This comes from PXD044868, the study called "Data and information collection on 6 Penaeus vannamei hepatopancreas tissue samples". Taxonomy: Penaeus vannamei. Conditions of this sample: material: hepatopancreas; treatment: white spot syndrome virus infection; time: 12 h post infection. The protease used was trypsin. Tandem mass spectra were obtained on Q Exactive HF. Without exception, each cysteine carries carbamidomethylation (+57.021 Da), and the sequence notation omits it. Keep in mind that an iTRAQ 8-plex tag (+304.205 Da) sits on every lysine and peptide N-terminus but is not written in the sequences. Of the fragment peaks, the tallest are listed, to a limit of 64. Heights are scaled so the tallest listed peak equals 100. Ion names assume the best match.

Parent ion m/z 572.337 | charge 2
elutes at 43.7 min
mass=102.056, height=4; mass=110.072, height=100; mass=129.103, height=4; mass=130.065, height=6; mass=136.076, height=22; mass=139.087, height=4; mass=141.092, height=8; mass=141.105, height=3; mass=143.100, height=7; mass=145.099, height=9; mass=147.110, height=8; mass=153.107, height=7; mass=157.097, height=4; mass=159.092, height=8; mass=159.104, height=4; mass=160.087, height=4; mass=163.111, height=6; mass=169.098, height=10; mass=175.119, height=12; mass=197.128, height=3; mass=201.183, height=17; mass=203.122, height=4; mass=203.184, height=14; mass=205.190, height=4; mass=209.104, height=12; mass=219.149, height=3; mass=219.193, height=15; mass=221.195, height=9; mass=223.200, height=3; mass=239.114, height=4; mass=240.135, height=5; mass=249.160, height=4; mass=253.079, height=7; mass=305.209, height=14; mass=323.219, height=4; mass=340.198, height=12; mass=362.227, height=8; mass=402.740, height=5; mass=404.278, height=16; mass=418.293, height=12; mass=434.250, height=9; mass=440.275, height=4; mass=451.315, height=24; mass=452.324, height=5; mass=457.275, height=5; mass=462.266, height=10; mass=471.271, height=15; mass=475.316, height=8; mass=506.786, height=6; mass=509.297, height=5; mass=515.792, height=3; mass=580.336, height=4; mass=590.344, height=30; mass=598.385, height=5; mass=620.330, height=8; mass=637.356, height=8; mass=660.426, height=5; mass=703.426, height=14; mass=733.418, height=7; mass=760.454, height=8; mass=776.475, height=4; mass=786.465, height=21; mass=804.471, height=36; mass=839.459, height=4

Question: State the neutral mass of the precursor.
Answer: M = (m/z − 1.00728) × 2 = 1142.659 Da.

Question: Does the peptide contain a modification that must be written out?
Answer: No modification to report.

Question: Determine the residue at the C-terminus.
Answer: The residue is leucine or isoleucine (L/I).

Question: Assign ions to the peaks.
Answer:
110.07 immonium H
209.10 internal HA
239.11 internal TH
305.21 intact tag
340.20 y3
404.28 b1
462.27 b6-18^2+
471.27 b6^2+
475.32 b2
506.79 b7^2+
590.34 b3
703.43 b4
776.48 a5
786.47 b5-18
804.47 b5

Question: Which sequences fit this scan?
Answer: VADITHAL (high, 99%)

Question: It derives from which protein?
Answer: Importin-5 (C7M84_024494, A0A3R7MI49), residues 726 to 733.

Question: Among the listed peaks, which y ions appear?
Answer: y3.